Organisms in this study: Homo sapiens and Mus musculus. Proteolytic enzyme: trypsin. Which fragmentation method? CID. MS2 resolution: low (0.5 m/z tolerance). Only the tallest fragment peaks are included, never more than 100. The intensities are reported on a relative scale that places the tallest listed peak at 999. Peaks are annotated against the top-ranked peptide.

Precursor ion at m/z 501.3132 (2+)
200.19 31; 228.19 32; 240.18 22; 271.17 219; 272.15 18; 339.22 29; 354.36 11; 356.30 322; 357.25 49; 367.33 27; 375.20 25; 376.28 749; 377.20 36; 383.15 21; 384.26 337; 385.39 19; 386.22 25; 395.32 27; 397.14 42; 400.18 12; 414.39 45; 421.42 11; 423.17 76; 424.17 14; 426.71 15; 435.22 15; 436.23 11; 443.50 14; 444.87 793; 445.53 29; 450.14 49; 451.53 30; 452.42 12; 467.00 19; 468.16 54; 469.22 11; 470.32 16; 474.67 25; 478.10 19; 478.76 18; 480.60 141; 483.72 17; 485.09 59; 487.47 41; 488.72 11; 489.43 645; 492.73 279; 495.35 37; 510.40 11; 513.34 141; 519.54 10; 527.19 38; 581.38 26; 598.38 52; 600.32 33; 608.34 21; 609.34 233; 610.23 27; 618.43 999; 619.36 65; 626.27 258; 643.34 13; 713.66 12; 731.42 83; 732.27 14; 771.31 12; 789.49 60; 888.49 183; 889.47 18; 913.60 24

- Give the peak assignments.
  y1+ = 376.28, y2+ = 489.43, y3+ = 618.43, y4+ = 731.42, b3+ = 271.17, b4+ = 384.26, b5+ = 513.34, b6+ = 626.27, y3-H2O+ = 600.32, b5-H2O+ = 495.35, b6-H2O+ = 608.34, b6-NH3+ = 609.34, a4+ = 356.30, a6+ = 598.38, y1+ M+1 = 377.20, b4+ M+1 = 385.39, b6-NH3+ M+1 = 610.23, y3+ M+1 = 619.36, y4+ M+1 = 732.27

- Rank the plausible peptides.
  VGNIEIK(tmt) - confident, 99%

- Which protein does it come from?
  Actin-related protein 2 (ACTR2, P61160, Homo sapiens), residues 47 to 53 (other genes whose proteins hold it: 1).